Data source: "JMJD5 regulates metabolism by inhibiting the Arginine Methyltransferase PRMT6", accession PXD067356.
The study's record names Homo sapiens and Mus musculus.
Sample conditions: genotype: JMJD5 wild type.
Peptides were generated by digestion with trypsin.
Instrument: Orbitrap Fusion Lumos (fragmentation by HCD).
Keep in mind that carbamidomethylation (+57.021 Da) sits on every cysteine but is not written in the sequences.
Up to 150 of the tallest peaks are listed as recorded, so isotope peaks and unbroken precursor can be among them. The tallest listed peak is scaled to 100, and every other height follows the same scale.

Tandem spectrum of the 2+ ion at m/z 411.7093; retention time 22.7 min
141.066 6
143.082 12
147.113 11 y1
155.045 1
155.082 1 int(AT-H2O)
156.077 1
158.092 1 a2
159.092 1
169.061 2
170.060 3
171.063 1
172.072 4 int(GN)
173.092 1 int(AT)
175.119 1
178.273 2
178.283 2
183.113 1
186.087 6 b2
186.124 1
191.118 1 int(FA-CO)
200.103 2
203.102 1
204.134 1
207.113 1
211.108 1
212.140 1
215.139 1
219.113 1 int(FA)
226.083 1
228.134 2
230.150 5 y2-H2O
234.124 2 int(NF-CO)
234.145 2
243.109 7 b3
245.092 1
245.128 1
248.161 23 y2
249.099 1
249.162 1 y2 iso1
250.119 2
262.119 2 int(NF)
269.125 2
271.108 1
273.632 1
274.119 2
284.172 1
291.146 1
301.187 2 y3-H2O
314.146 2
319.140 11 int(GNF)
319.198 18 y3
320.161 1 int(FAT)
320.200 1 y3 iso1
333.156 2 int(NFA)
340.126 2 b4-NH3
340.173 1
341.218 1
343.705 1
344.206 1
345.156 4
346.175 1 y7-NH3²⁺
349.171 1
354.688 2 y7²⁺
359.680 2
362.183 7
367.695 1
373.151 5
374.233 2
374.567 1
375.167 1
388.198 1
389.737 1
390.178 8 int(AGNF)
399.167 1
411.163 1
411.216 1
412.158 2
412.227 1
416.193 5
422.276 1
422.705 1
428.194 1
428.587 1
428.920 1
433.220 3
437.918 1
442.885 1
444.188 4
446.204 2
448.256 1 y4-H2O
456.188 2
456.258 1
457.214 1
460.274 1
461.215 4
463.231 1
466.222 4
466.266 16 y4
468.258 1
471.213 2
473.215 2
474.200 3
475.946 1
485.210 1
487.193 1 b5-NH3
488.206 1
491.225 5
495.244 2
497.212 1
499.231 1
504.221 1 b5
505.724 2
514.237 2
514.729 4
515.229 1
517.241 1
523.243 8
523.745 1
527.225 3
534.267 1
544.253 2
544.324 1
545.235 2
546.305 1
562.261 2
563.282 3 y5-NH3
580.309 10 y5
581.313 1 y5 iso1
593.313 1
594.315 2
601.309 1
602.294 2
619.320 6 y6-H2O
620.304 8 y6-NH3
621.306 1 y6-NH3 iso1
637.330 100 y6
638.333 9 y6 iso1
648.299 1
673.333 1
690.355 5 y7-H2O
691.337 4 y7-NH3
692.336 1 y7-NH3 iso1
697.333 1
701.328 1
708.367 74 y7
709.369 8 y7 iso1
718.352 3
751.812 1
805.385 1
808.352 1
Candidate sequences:
1. [Carbamyl]-AAGNFATK | fairly high
Formula: C35H55N11O12; Precursor error: +1.1 ppm; Intensity explained: 65%; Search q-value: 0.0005; Order not shown by the fragments: none